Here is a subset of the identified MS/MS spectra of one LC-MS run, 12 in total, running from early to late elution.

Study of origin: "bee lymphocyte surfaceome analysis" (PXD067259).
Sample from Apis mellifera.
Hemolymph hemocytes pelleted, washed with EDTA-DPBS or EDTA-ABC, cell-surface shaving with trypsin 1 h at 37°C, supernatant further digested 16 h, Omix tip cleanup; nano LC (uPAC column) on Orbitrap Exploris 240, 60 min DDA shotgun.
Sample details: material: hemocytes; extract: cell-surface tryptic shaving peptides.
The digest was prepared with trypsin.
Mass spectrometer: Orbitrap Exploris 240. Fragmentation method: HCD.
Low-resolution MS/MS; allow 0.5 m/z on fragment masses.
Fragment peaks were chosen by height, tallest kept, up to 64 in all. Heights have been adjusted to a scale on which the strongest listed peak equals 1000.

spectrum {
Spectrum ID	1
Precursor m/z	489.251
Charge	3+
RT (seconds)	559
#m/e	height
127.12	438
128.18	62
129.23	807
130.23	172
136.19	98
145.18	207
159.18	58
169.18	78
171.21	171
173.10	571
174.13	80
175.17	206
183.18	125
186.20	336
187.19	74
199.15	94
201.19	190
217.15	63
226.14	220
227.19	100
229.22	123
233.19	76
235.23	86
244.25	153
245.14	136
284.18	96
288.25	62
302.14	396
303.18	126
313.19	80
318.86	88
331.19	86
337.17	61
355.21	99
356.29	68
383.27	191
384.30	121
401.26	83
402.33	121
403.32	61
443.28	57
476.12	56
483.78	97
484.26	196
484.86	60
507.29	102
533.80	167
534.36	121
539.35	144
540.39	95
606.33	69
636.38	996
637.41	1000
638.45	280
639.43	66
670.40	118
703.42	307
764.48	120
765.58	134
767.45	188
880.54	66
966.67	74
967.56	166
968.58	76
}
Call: GDEVVSDKPHNIR
P(correct): 99%
Calculated monoisotopic mass: 1464.7321 Da
Intensity explained: 36%
Cleavages seen: 10 of 12
Precursor neutral mass: 1464.731 Da
Residues whose order the peaks leave open: G1-D2, S6-D7
Peaks accounted for: 173.10 = b2+, 175.17 = y1+, 284.18 = b3-H2O+, 288.25 = y2+, 302.14 = b3+, 318.86 = y5++, 401.26 = b4+, 402.33 = y3+, 483.78 = y8++, 539.35 = y4+, 636.38 = y5+, 637.41 = b12-H2O++, 764.48 = y6+, 966.67 = y8+

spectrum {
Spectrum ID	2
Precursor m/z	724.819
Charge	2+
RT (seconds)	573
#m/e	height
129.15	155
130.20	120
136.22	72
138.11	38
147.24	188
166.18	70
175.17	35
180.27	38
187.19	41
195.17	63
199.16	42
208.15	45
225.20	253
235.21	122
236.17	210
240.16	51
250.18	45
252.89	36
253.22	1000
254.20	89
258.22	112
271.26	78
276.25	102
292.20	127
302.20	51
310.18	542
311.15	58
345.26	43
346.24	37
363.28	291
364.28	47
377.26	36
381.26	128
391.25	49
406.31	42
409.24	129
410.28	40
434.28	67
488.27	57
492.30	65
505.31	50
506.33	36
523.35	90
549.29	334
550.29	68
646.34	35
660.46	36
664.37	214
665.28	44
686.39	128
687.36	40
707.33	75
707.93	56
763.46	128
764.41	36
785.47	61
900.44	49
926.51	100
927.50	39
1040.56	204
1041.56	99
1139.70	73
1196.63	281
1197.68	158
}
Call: DHGVNYVDGESEK
P(correct): 99%
Calculated monoisotopic mass: 1447.6216 Da
Intensity explained: 81%
Cleavages seen: 11 of 12
Precursor neutral mass: 1447.623 Da
Residues whose order the peaks leave open: D1-H2
Peaks accounted for: 129.15 = y1-H2O+, 136.22 = Y immonium, 147.24 = y1+, 225.20 = a2+, 235.21 = b2-H2O+, 236.17 = b2-NH3+, 253.22 = b2+, 258.22 = y2-H2O+, 276.25 = y2+, 292.20 = b3-H2O+, 310.18 = b3+, 345.26 = y3-H2O+, 363.28 = y3+, 364.28 = y3+ isotope, 381.26 = a4+, 391.25 = b4-H2O+, 409.24 = b4+, 410.28 = b4+ isotope, 492.30 = y4+, 505.31 = b5-H2O+, 523.35 = b5+, 549.29 = y5+, 550.29 = y5+ isotope, 646.34 = y6-H2O+, 664.37 = y6+, 665.28 = y6+ isotope, 686.39 = b6+, 687.36 = b6+ isotope, 763.46 = y7+, 764.41 = y7+ isotope, 785.47 = b7+, 900.44 = b8+, 926.51 = y8+, 927.50 = y8+ isotope, 1040.56 = y9+, 1041.56 = y9+ isotope, 1139.70 = y10+, 1196.63 = y11+, 1197.68 = y11+ isotope

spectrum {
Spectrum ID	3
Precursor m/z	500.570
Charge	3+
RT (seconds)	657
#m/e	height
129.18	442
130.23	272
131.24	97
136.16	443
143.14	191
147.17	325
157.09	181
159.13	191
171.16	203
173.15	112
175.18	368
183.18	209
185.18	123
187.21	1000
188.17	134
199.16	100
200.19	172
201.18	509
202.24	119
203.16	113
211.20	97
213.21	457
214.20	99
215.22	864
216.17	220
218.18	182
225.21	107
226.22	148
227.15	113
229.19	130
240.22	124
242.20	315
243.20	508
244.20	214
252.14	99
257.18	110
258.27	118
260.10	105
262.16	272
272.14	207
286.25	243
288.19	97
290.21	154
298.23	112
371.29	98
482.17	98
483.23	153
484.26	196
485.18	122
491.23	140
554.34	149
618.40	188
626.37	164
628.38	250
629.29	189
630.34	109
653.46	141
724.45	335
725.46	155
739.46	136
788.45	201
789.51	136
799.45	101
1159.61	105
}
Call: IEVSSDIQHNDDK
P(correct): 90%
Calculated monoisotopic mass: 1498.6900 Da
Intensity explained: 21%
Cleavages seen: 5 of 12
Precursor neutral mass: 1498.688 Da
Residues whose order the peaks leave open: I1-E2, V3-Q8, N10-D11
Peaks accounted for: 129.18 = y1-H2O+, 147.17 = y1+, 215.22 = a2+, 225.21 = b2-H2O+, 243.20 = b2+, 262.16 = y2+, 491.23 = y4+, 628.38 = y5+

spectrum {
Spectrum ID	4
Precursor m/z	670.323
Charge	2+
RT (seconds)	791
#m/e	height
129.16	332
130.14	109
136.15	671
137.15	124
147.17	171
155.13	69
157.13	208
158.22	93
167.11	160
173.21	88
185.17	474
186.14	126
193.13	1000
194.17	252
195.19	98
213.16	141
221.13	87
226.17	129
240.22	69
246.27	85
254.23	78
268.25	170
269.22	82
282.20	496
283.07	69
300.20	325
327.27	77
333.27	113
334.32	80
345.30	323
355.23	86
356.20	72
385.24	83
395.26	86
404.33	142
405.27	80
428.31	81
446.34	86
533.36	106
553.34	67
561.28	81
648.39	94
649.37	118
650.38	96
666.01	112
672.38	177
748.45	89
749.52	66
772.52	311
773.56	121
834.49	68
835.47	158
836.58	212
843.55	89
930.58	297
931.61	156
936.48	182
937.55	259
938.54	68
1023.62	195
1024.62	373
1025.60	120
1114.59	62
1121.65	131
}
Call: GYPSTSVDEASVK
P(correct): 99%
Calculated monoisotopic mass: 1338.6303 Da
Intensity explained: 31%
Cleavages seen: 8 of 12
Precursor neutral mass: 1338.631 Da
Residues whose order the peaks leave open: G1-Y2, P3-T5, S6-V7
Peaks accounted for: 129.16 = y1-H2O+, 136.15 = Y immonium, 147.17 = y1+, 193.13 = a2+, 221.13 = b2+, 246.27 = y2+, 300.20 = b3-H2O+, 333.27 = y3+, 404.33 = y4+, 533.36 = y5+, 648.39 = y6+, 834.49 = y8+, 936.48 = b9+

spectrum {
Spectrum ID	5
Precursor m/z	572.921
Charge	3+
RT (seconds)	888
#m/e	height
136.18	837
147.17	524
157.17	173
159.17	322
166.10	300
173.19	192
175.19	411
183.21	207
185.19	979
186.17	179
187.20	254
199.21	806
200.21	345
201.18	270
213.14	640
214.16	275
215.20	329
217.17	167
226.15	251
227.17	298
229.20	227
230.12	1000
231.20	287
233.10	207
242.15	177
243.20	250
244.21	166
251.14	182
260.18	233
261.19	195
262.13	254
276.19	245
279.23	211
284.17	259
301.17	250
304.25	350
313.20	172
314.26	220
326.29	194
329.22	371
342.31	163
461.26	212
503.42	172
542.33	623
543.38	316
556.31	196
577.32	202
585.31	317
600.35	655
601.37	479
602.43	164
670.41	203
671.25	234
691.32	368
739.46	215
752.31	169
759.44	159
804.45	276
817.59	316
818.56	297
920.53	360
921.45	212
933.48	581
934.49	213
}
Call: THDDDSVESMPLQSR
P(correct): 90%
Calculated monoisotopic mass: 1715.7421 Da
Intensity explained: 10%
Cleavages seen: 5 of 14
Precursor neutral mass: 1715.741 Da
Residues whose order the peaks leave open: T1-S6, V7-M10, L12-Q13
Peaks accounted for: 157.17 = y1-H2O+, 175.19 = y1+, 262.13 = y2+, 326.29 = a3+, 503.42 = y4+, 600.35 = y5+, 671.25 = b6+

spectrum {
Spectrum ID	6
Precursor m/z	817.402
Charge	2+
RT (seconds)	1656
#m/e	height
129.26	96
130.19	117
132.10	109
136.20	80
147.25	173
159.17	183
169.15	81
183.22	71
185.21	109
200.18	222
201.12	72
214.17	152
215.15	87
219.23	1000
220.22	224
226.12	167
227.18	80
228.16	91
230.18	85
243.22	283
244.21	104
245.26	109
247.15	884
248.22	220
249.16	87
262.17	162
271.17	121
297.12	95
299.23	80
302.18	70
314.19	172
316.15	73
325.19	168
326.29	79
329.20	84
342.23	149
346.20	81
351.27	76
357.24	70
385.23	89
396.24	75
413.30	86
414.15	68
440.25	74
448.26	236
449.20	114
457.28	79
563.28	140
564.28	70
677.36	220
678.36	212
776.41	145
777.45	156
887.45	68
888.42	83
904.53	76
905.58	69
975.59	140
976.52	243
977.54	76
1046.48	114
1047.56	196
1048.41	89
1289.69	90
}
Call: VFVNQAAQVNDWDK
P(correct): 99%
Calculated monoisotopic mass: 1632.7896 Da
Intensity explained: 41%
Cleavages seen: 11 of 13
Precursor neutral mass: 1632.789 Da
Residues whose order the peaks leave open: V1-F2, N4-Q5
Peaks accounted for: 130.19 = y1-NH3+, 147.25 = y1+, 159.17 = W immonium, 219.23 = a2+, 247.15 = b2+, 262.17 = y2+, 346.20 = b3+, 448.26 = y3+, 563.28 = y4+, 564.28 = y4+ isotope, 677.36 = y5+, 776.41 = y6+, 887.45 = y7-NH3+, 904.53 = y7+, 975.59 = y8+, 1046.48 = y9+

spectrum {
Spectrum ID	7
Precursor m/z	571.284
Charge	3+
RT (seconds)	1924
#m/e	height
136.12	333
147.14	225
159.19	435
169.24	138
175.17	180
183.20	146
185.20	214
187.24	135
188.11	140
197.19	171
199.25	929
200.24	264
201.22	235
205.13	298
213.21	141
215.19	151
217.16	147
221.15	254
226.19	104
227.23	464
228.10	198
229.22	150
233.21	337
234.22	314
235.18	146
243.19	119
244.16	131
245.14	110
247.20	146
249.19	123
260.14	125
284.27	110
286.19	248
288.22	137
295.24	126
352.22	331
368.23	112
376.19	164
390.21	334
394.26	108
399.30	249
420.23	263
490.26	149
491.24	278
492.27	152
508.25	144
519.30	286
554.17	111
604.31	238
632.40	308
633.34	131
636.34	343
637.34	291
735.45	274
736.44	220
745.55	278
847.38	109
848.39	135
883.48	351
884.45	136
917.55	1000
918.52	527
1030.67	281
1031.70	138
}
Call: QQHNIENIVTDWSK
P(correct): 99%
Calculated monoisotopic mass: 1710.8325 Da
Intensity explained: 18%
Cleavages seen: 7 of 13
Precursor neutral mass: 1710.830 Da
Residues whose order the peaks leave open: Q1-H3, I5-N7, T10-D11, W12-S13
Peaks accounted for: 147.14 = y1+, 159.19 = W immonium, 217.16 = y2-NH3+, 394.26 = b3+, 420.23 = y3+, 490.26 = b4-H2O+, 491.24 = b4-NH3+, 508.25 = b4+, 604.31 = b5-NH3+, 636.34 = y5+, 735.45 = y6+, 848.39 = y7+

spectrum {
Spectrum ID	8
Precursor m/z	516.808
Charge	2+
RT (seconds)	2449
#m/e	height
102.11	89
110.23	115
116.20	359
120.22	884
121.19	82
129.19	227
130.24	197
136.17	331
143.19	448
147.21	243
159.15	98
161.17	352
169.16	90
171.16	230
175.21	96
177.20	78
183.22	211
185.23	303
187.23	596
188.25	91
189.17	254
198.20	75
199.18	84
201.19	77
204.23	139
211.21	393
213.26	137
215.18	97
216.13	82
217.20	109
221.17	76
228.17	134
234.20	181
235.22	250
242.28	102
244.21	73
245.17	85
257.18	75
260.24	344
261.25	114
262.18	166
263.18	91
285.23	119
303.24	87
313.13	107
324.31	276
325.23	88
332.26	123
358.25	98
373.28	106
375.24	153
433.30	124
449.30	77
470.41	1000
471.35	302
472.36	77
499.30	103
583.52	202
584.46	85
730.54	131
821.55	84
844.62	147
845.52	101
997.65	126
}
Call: STNFLPLLK
P(correct): 99%
Calculated monoisotopic mass: 1031.6015 Da
Intensity explained: 42%
Cleavages seen: 7 of 8
Precursor neutral mass: 1031.601 Da
Residues whose order the peaks leave open: S1-T2
Peaks accounted for: 120.22 = F immonium, 129.19 = y1-H2O+, 147.21 = y1+, 161.17 = a2+, 171.16 = b2-H2O+, 189.17 = b2+, 242.28 = y2-H2O+, 260.24 = y2+, 285.23 = b3-H2O+, 303.24 = b3+, 373.28 = y3+, 433.30 = b4-NH3+, 470.41 = y4+, 471.35 = y4+ isotope, 583.52 = y5+, 584.46 = y5+ isotope, 730.54 = y6+, 844.62 = y7+, 845.52 = y7+ isotope

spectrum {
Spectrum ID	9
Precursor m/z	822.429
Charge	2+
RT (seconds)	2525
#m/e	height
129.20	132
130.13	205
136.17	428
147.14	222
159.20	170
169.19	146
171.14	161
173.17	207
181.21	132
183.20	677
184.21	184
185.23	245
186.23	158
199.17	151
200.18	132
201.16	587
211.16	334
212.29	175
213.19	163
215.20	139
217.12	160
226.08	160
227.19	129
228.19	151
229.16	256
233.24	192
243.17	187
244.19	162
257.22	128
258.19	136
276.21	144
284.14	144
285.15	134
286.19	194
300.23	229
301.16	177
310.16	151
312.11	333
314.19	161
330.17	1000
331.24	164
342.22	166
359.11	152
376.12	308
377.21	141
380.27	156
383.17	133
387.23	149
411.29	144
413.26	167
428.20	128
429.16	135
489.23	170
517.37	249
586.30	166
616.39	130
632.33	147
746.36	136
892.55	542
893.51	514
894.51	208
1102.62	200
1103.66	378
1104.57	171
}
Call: EAEVLPLPYDLQEK
P(correct): 99%
Calculated monoisotopic mass: 1642.8454 Da
Intensity explained: 40%
Cleavages seen: 9 of 13
Precursor neutral mass: 1642.843 Da
Residues whose order the peaks leave open: E1-A2, P6-L7, P8-Y9, L11-Q12
Peaks accounted for: 129.20 = y1-H2O+, 130.13 = y1-NH3+, 136.17 = Y immonium, 147.14 = y1+, 173.17 = a2+, 183.20 = b2-H2O+, 201.16 = b2+, 258.19 = y2-H2O+, 276.21 = y2+, 312.11 = b3-H2O+, 330.17 = b3+, 387.23 = y3-NH3+, 411.29 = b4-H2O+, 429.16 = b4+, 517.37 = y4+, 632.33 = y5+, 892.55 = y7+, 1102.62 = y9+

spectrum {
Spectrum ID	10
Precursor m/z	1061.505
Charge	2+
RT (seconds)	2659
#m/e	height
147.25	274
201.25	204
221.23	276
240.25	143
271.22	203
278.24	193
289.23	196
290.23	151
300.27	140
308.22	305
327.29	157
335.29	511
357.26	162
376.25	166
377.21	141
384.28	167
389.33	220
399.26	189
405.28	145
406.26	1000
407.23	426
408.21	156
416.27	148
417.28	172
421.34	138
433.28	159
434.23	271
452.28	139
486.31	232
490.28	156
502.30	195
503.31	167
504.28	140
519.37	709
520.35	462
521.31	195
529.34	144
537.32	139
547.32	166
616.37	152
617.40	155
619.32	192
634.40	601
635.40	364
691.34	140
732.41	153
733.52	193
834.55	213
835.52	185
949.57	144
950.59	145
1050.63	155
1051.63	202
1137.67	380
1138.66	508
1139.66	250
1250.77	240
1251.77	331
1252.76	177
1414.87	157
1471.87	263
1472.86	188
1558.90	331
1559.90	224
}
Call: YGSGSLSGYLSTDTVDIAGMK
P(correct): 99%
Calculated monoisotopic mass: 2120.9936 Da
Intensity explained: 44%
Cleavages seen: 15 of 20
Precursor neutral mass: 2120.995 Da
Residues whose order the peaks leave open: Y1-G2, G4-S5, L6-Y9
Peaks accounted for: 147.25 = y1+, 221.23 = b2+, 278.24 = y2+, 308.22 = b3+, 335.29 = y3+, 389.33 = y4-NH3+, 406.26 = y4+, 434.23 = b5-H2O+, 452.28 = b5+, 502.30 = y5-NH3+, 519.37 = y5+, 537.32 = a6+, 547.32 = b6-H2O+, 616.37 = y6-H2O+, 617.40 = y6-NH3+, 634.40 = y6+, 691.34 = b8-H2O+, 733.52 = y7+, 834.55 = y8+, 949.57 = y9+, 1050.63 = y10+, 1137.67 = y11+, 1250.77 = y12+

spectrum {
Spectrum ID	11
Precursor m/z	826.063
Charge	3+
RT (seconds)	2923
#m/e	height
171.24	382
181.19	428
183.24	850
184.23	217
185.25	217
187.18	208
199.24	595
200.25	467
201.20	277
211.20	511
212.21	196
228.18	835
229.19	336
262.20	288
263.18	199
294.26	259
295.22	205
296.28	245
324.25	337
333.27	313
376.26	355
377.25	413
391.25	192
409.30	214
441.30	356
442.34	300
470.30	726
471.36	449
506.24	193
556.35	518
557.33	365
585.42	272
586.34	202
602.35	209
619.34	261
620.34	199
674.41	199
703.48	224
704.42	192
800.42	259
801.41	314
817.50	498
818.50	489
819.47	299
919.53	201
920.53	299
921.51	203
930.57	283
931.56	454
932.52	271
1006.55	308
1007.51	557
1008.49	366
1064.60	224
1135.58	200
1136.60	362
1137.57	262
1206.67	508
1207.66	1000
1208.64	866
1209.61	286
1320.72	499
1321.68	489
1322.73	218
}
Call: LNPTIEDFNIIAESGNYDHWK
P(correct): 90%
Calculated monoisotopic mass: 2475.1707 Da
Intensity explained: 17%
Cleavages seen: 9 of 20
Precursor neutral mass: 2475.167 Da
Residues whose order the peaks leave open: L1-N2, P3-F8, N9-I11, G15-Y17, W20-K21
Peaks accounted for: 228.18 = b2+, 333.27 = y2+, 409.30 = b4-NH3+, 470.30 = y3+, 585.42 = y4+, 919.53 = y7+, 930.57 = b8+, 1006.55 = y8+, 1135.58 = y9+, 1206.67 = y10+

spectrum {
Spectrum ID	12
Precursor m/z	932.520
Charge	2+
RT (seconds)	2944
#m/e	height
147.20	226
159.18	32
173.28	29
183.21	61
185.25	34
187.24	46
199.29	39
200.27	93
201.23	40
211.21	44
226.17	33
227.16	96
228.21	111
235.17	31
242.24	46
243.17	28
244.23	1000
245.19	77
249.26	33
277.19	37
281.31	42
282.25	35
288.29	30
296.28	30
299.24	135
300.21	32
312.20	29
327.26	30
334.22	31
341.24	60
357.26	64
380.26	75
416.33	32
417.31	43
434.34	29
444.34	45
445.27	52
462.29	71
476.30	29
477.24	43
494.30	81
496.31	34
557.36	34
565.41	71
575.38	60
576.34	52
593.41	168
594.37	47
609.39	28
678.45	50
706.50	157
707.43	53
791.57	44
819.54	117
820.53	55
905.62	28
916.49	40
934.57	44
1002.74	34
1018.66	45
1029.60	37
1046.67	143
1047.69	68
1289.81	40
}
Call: QVAYLPPGQNVLLNLPQ
P(correct): 90%
Calculated monoisotopic mass: 1863.0254 Da
Intensity explained: 47%
Cleavages seen: 7 of 16
Precursor neutral mass: 1863.025 Da
Residues whose order the peaks leave open: Q1-V2, P6-N14
Peaks accounted for: 147.20 = y1+, 200.27 = a2+, 211.21 = b2-NH3+, 226.17 = y2-H2O+, 227.16 = y2-NH3+, 228.21 = b2+, 244.23 = y2+, 281.31 = b3-H2O+, 299.24 = b3+, 357.26 = y3+, 434.34 = a4+, 444.34 = b4-H2O+, 445.27 = b4-NH3+, 462.29 = b4+, 557.36 = b5-H2O+, 575.38 = b5+, 1289.81 = y12+